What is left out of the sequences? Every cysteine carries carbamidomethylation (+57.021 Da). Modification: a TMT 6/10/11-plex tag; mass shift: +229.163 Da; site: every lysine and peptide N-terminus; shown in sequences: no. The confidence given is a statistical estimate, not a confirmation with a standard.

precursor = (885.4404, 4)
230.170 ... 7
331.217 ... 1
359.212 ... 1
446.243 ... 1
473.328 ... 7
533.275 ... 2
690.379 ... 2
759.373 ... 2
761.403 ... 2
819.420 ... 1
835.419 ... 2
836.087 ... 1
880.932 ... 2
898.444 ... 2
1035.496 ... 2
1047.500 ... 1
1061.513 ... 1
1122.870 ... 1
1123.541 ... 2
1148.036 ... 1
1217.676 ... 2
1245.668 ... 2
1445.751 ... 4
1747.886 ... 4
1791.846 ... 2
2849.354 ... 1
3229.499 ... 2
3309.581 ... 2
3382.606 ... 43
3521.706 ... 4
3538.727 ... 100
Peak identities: [(473.328, "y_2 +PK"), (690.379, "y_4 +GC"), (819.420, "y_5 +E"), (1035.496, "y_7 +SE"), (761.403, "y_9++ +KE"), (1747.886, "y_11 +PE"), (1047.500, "y_14++ +EGC"), (359.212, "b_1 +E"), (446.243, "b_2 +S"), (533.275, "b_3 +S"), (759.373, "b_5 +PE"), (1245.668, "b_7 +KE"), (1445.751, "b_9 +AE"), (1791.846, "b_12 +EGC"), (835.419, "b_16+++"), (2849.354, "b_19 +SEE"), (331.217, "a_1"), (1217.676, "a_7"), (880.932, "prec-H2O++++"), (3538.727, "prec"), (230.170, "whole tag")]
Shortlist:
1. ESSPEKEAEEGCPEKESEEGCPK | 99%
Modified residues: only the fixed ones; Molecular formula: C136[13C]16H244N32[15N]4O55S2; Calculated monoisotopic mass: 3537.7262 Da; Mass error: +1.8 ppm; Backbone bonds with an ion: 12 of 22; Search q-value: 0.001; Taxon: Homo sapiens

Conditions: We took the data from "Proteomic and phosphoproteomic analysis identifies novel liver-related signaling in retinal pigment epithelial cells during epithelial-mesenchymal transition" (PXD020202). The sample originates from Homo sapiens. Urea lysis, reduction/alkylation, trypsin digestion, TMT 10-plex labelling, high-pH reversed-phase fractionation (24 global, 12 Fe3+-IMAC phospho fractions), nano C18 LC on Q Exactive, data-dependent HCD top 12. Recorded for this sample: strain: hiPSC-derived retinal pigment epithelium (from IMR-90 fibroblast iPSCs); material: cells. Enzymatic digestion was performed using trypsin. MS/MS acquired on Q Exactive. Fragment m/z values are singly charged equivalents where a charge could be assigned, and as recorded otherwise.